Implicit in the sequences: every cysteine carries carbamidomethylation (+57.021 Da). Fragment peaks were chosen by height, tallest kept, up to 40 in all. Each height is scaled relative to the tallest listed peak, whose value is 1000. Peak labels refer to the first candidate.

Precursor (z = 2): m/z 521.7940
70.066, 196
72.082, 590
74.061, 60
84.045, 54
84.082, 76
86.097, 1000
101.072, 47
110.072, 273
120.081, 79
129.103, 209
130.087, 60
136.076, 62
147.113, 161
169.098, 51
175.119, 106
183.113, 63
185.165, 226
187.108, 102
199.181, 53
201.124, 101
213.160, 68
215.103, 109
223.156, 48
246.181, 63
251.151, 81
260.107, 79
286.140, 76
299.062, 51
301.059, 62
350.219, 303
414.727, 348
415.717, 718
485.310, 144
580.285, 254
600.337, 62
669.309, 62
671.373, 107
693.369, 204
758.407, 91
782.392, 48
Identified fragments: 175.119: y1 +R, 580.285: y5, 693.369: y6 +L, 415.717: y7(2+) +H, 213.160: b2 +LV, 350.219: b3 +H, 185.165: a2, 183.113: internal LS-18, 201.124: internal LS, 223.156: internal HL-28, 251.151: internal HL, 72.082: immonium V, 86.097: immonium L/I, 110.072: immonium H, 120.081: immonium F
Leading candidate: LVHLSNGFR (confidence 99%)
Mods: none | Molecular formula: C47H75N15O12 | Error: +1.4 ppm | Intensity explained: 63% | From protein: Fatty acid synthase subunit beta, fungi type (CNAG_02099, J9VVH4) | Measured neutral mass: 1041.573 Da | Residues the ladder does not order: L1-V2, S5-F8
Probable second peptide in the scan: GDLSADPIQK/2 at m/z 522.27, with 147.113: y1, 286.140: b3, 485.310: y4, 600.337: y5, 671.373: y6, 758.407: y7

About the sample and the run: The biological source of the sample is Cryptococcus neoformans VNI. Cleaved with trypsin. Run on Q Exactive HF.